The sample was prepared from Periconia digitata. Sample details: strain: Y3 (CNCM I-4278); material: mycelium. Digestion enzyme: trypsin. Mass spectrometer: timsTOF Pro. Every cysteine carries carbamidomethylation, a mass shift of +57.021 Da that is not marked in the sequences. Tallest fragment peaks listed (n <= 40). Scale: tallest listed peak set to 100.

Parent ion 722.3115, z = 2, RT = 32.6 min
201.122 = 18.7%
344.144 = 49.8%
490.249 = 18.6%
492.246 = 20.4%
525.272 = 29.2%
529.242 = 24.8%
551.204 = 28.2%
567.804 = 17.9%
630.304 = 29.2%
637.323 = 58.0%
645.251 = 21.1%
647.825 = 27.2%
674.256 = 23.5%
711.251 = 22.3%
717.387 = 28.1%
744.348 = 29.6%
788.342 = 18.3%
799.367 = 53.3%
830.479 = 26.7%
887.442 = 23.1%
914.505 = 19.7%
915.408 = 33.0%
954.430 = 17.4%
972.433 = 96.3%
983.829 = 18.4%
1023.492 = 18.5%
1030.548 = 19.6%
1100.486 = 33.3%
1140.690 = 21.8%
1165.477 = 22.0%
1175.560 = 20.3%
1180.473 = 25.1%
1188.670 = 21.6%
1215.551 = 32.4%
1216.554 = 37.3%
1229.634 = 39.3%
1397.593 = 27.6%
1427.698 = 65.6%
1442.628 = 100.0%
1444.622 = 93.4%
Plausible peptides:
1. DLDQGDYFDLDK (confidence 0.90)
Elemental formula: C63H90N14O25 | Precursor mass error: -8.1 ppm | Intensity explained: 23% | Cleavages seen: 5 of 11 | Protein's organism: Periconia digitata | Observed mass: 1442.608 Da
Peak identities: a_2 (201.12) | b_3 (344.14) | y_4 (490.25) | y_5 (637.32) | y_7 (915.41) | y_8 (972.43) | y_9 (1100.49)